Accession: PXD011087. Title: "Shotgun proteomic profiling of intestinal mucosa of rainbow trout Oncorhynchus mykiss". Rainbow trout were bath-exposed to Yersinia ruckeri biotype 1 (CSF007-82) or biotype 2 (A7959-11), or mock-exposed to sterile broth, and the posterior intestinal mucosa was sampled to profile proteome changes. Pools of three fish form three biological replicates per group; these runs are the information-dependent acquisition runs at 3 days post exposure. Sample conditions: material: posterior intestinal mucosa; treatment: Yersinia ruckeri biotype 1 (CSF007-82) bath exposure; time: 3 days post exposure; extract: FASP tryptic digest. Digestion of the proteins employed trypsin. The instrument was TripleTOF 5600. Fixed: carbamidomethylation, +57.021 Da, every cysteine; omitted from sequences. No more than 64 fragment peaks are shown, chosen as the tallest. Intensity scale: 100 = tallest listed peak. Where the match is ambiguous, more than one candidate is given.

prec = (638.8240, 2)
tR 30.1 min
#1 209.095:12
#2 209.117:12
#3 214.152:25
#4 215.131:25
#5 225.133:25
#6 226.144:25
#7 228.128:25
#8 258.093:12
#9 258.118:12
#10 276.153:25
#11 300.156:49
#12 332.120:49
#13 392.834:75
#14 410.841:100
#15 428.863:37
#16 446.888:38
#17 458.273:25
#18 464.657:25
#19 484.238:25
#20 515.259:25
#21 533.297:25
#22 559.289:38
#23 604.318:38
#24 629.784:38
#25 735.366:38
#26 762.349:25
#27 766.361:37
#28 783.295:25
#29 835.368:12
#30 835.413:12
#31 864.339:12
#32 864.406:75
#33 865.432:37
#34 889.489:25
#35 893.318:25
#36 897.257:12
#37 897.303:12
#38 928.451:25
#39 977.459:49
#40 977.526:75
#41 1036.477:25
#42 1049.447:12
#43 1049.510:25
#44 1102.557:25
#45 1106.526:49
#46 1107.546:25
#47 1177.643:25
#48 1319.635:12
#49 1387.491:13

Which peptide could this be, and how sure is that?
- VAEIEMAEKEK (very high, 99%)

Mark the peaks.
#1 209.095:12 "n/a"
#2 209.117:12 "n/a"
#3 214.152:25 "n/a"
#4 215.131:25 "n/a"
#5 225.133:25 "n/a"
#6 226.144:25 "n/a"
#7 228.128:25 "n/a"
#8 258.093:12 "n/a"
#9 258.118:12 "n/a"
#10 276.153:25 "y(2)"
#11 300.156:49 "b(3)"
#12 332.120:49 "n/a"
#13 392.834:75 "n/a"
#14 410.841:100 "n/a"
#15 428.863:37 "n/a"
#16 446.888:38 "n/a"
#17 458.273:25 "n/a"
#18 464.657:25 "n/a"
#19 484.238:25 "n/a"
#20 515.259:25 "n/a"
#21 533.297:25 "y(4)"
#22 559.289:38 "n/a"
#23 604.318:38 "y(5)"
#24 629.784:38 "n/a"
#25 735.366:38 "y(6)"
#26 762.349:25 "n/a"
#27 766.361:37 "n/a"
#28 783.295:25 "n/a"
#29 835.368:12 "n/a"
#30 835.413:12 "n/a"
#31 864.339:12 "n/a"
#32 864.406:75 "y(7)"
#33 865.432:37 "n/a"
#34 889.489:25 "n/a"
#35 893.318:25 "n/a"
#36 897.257:12 "n/a"
#37 897.303:12 "n/a"
#38 928.451:25 "n/a"
#39 977.459:49 "n/a"
#40 977.526:75 "n/a"
#41 1036.477:25 "n/a"
#42 1049.447:12 "n/a"
#43 1049.510:25 "n/a"
#44 1102.557:25 "n/a"
#45 1106.526:49 "y(9)"
#46 1107.546:25 "n/a"
#47 1177.643:25 "n/a"
#48 1319.635:12 "n/a"
#49 1387.491:13 "n/a"

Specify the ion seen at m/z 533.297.
The peak at m/z 533.297 comes from y(4), that is, the last 4 residues (EKEK), charge 1+.

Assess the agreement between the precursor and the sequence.
Since the calculated m/z is 638.8263, the error works out to -3.6 ppm.

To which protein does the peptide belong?
CCT-beta (A0A8C7PHJ8), residues 524 to 534; it is shared, with other genes numbering 7.